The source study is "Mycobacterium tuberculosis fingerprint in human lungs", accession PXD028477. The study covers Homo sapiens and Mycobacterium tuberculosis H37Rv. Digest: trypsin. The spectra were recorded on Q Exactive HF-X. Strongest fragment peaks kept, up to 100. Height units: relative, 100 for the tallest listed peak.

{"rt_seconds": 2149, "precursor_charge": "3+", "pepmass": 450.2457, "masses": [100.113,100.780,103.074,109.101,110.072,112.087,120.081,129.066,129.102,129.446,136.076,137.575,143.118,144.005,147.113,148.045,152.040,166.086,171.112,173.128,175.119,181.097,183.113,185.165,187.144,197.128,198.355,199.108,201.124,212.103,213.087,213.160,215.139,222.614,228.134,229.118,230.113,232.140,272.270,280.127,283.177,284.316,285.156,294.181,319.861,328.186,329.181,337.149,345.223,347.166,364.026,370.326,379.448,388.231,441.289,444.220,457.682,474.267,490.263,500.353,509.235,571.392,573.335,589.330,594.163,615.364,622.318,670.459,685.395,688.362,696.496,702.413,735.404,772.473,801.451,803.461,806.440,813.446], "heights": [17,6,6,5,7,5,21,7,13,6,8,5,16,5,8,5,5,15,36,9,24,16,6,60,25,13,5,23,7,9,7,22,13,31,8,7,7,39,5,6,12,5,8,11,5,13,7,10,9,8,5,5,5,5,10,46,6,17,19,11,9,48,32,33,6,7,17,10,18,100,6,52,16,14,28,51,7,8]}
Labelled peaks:
- y1, 175.119
- y2, 232.140
- y3, 347.166
- y4, 444.220
- y4²⁺, 222.614
- b4, 509.235
- b5, 622.318
- b6, 735.404
- b7, 806.440
- H immonium, 110.072
- R-NH3 immonium, 112.087
Candidate peptides:
#1 LHEELLAVPDGR: high, 99%
Mods: none
Chemical formula: C59H97N17O19
Theoretical neutral mass: 1347.7147 Da
Precursor error: +0.4 ppm
Intensity explained: 17%
Cleavages seen: 8 of 11
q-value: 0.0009
Observed mass: 1347.715 Da
Stretches of unproven order: L1-E4